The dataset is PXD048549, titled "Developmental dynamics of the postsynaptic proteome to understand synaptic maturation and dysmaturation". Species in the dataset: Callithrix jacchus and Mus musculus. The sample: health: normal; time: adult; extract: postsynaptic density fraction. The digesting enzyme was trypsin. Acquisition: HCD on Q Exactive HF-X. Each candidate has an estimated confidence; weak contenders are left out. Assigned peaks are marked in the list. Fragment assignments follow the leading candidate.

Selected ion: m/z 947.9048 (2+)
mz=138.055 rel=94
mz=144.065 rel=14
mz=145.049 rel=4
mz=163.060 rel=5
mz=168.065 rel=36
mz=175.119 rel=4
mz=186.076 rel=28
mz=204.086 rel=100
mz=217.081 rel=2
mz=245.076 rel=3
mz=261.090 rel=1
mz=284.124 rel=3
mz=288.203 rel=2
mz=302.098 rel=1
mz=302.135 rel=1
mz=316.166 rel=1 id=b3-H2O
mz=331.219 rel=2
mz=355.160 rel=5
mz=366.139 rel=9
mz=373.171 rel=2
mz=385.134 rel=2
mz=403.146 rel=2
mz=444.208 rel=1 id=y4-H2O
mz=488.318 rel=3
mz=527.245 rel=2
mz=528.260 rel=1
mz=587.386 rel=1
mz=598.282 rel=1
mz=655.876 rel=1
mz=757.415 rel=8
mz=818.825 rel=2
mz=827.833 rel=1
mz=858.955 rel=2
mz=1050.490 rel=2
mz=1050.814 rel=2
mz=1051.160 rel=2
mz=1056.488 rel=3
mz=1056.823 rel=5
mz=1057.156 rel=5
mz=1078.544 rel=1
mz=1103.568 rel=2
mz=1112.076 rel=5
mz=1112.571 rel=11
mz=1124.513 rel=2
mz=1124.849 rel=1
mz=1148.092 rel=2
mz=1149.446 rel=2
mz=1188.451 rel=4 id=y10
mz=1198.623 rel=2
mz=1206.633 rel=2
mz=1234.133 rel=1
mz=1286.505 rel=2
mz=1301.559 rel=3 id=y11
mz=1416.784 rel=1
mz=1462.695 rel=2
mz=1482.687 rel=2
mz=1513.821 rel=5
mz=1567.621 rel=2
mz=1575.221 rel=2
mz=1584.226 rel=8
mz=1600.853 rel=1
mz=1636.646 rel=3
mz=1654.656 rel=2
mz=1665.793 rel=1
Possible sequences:
1. FSVC(cm)VLGDQQHC(cm)DEAK (confidence 60%)
2. something unlisted (confidence 40%)
Measured neutral mass: 1893.795 Da